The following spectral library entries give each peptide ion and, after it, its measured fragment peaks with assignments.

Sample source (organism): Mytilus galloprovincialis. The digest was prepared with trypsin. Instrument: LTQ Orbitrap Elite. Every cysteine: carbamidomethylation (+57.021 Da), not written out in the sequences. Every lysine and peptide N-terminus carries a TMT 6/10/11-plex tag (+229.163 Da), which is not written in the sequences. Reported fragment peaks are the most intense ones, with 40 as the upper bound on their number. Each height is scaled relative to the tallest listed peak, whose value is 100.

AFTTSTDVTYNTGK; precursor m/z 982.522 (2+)
136.08 ... 3% = imm(Y)
188.16 ... 10%
230.17 ... 64% = cleaved tag
255.26 ... 3%
257.25 ... 95%
259.26 ... 100%
259.27 ... 90%
261.27 ... 91%
261.28 ... 4%
273.21 ... 20% = a(1)+
301.21 ... 31% = b(1)+
351.31 ... 7%
376.27 ... 7% = y(1)+
420.28 ... 10% = a(2)+
433.30 ... 12% = y(2)+
448.27 ... 19% = b(2)+
505.30 ... 3%
521.33 ... 5% = a(3)+
534.34 ... 12% = y(3)+
549.32 ... 15% = b(3)+
606.34 ... 3%
622.37 ... 3% = a(4)+
632.36 ... 4% = b(4)-H2O+
648.39 ... 10% = y(4)+
650.37 ... 8% = b(4)+
709.41 ... 3% = a(5)+
737.40 ... 6% = b(5)+
811.45 ... 7% = y(5)+
838.45 ... 4% = b(6)+
912.50 ... 9% = y(6)+
935.47 ... 3% = b(7)-H2O+
953.48 ... 33% = b(7)+
1011.57 ... 5% = y(7)+
1052.55 ... 7% = b(8)+
1109.57 ... 3% = y(8)-NH3+
1126.59 ... 3% = y(8)+
1135.58 ... 4% = b(9)-H2O+
1153.59 ... 7% = b(9)+
1806.90 ... 4%
1964.03 ... 5% = prec+
Match probability: 99%

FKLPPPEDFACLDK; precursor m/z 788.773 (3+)
120.08 ... 10% = imm(F)
188.16 ... 7%
230.17 ... 90% = cleaved tag
248.18 ... 6%
251.25 ... 50%
253.25 ... 50%
255.25 ... 48%
255.26 ... 47%
257.25 ... 48%
259.26 ... 52%
259.27 ... 56%
261.27 ... 58%
342.13 ... 8% = int(PED)
349.24 ... 7% = a(1)+
351.31 ... 6%
376.27 ... 46% = y(1)+
377.24 ... 14% = b(1)+
439.18 ... 13% = int(PPED)
458.82 ... 6%
491.30 ... 29% = y(2)+
536.23 ... 13% = int(PPPED)
576.37 ... 6%
577.37 ... 12%
579.38 ... 10%
604.38 ... 17% = y(3)+
690.45 ... 11%
706.50 ... 40% = a(2)+
734.49 ... 82% = b(2)+
764.41 ... 31% = y(4)+
819.58 ... 76% = a(3)+
835.45 ... 20% = y(5)+
847.57 ... 100% = b(3)+
900.63 ... 6%
944.63 ... 13% = b(4)+
982.52 ... 16% = y(6)+
1013.68 ... 9%
1323.64 ... 27% = y(9)+
1382.79 ... 15% = b(8)+
1420.69 ... 12% = y(10)+
1517.72 ... 6%
Match probability: 99%

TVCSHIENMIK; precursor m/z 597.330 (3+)
110.07 ... 64% = imm(H)
173.15 ... 4%
197.10 ... 7%
230.17 ... 37% = cleaved tag
244.09 ... 4% = int(EN)
251.25 ... 30%
253.25 ... 100%
255.25 ... 23%
255.26 ... 27%
257.25 ... 21%
259.26 ... 18%
259.27 ... 17%
261.27 ... 21%
301.21 ... 5%
331.22 ... 8% = b(1)+
376.28 ... 26% = y(1)+
430.29 ... 14% = b(2)+
432.25 ... 4% = y(5)++
445.30 ... 3%
489.36 ... 14% = y(2)+
499.31 ... 7%
503.29 ... 5%
562.32 ... 7% = a(3)+
586.34 ... 5%
590.32 ... 35% = b(3)+
620.40 ... 8% = y(3)+
649.35 ... 18% = a(4)+
659.34 ... 11% = b(4)-H2O+
677.35 ... 49% = b(4)+
691.40 ... 4%
734.44 ... 9% = y(4)+
762.43 ... 3%
786.41 ... 45% = a(5)+
796.40 ... 4% = b(5)-H2O+
814.41 ... 19% = b(5)+
863.49 ... 13% = y(5)+
976.57 ... 3% = y(6)+
1035.54 ... 4%
1036.55 ... 8%
1193.67 ... 8%
Match probability: 99%